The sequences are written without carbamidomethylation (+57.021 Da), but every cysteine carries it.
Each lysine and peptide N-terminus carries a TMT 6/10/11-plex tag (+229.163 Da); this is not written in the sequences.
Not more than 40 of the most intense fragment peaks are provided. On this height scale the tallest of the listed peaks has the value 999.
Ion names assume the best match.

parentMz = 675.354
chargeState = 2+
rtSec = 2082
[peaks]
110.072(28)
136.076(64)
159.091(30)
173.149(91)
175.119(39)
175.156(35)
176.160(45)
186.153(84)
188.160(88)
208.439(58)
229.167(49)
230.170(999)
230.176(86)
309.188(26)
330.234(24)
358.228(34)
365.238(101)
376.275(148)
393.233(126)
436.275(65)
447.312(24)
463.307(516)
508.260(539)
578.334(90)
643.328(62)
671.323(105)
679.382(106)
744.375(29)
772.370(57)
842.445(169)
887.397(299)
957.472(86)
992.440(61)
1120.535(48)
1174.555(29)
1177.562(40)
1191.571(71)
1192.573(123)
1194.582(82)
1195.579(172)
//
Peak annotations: {"cleaved tag": 230.170, "b2": 508.260, "y2": 463.307, "b5": 887.397, "y5": 842.445, "y1": 376.275, "b1": 393.233, "y4": 679.382, "b3": 671.323, "a1": 365.238, "y3": 578.334, "y6": 957.472, "immonium Y": 136.076, "a3": 643.328, "b4": 772.370, "a4": 744.375}
Top hit: YDYTDSK [99%]
Modifications: only the fixed ones | Chemical formula: C55[13C]8H94N10[15N]2O20 | Theoretical neutral mass: 1348.6916 Da | Backbone bonds with an ion: 6 of 6 | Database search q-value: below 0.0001 | Protein match: Poly(A)-specific ribonuclease PARN (PARN, O95453) | Protein positions: 76-82 | Taxon: Homo sapiens | Precursor neutral mass: 1348.693 Da

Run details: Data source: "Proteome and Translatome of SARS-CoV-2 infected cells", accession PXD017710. The sample under study is from Homo sapiens. Recorded for this sample: run type: fraction series; material: cells; fraction: 2. The proteins had been digested by trypsin. MS/MS on Q Exactive HF, fragmentation by HCD.